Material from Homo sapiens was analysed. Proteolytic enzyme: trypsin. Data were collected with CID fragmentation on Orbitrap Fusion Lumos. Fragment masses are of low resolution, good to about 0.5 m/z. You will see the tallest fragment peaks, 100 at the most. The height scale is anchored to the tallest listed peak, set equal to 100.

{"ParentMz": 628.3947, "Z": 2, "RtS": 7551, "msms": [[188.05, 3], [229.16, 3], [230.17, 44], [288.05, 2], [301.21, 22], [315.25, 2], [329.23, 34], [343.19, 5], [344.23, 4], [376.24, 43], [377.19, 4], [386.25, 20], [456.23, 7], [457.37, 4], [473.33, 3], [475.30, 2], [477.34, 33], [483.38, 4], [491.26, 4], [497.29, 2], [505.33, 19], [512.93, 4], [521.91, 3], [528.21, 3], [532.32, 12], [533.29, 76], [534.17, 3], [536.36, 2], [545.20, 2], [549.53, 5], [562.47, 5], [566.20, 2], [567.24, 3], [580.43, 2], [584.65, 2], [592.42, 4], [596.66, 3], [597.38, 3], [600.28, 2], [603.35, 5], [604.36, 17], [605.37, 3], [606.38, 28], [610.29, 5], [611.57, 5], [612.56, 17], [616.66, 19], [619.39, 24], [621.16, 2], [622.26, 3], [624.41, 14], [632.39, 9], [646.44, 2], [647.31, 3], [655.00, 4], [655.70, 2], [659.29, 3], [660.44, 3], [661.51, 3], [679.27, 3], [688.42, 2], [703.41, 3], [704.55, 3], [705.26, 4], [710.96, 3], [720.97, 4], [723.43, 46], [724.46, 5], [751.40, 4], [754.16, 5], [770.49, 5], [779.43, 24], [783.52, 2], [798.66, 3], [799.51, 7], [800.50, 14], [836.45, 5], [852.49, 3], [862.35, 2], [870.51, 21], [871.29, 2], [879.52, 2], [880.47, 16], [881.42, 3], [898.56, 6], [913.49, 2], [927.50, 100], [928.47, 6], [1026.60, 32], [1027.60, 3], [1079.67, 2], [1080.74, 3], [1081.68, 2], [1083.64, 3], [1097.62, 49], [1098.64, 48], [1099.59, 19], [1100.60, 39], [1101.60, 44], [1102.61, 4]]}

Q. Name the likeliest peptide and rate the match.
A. [+229.1629]-VGFVFTK[+229.1629]
Confidence in the match: 0.99
Alternative assignments: n/a

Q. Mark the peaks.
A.
a1 301.21
b1 329.23
y1 376.24
y1 M+1 377.19
b2 386.25
y2 477.34
a3 505.33
b3 533.29
b3 M+1 534.17
a4 604.36
y3-H2O 606.38
precursor-H2O^2 619.39
y3 624.41
b4 632.39
y4 723.43
y4 M+1 724.46
a5 751.40
b5 779.43
y5 870.51
b6 880.47
b6 M+1 881.42
y6 927.50
y6 M+1 928.47

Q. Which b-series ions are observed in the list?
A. b1, b2, b3, b4, b5 and b6.

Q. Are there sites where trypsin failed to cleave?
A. No site was missed.

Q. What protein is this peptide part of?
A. Putative ribosomal protein uL10-like (RPLP0P6, Q8NHW5), residues 86 to 92 (shared; other genes: 1).

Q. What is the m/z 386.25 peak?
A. The peak at m/z 386.25 is b2: the first 2 residues (VG), charge 1+.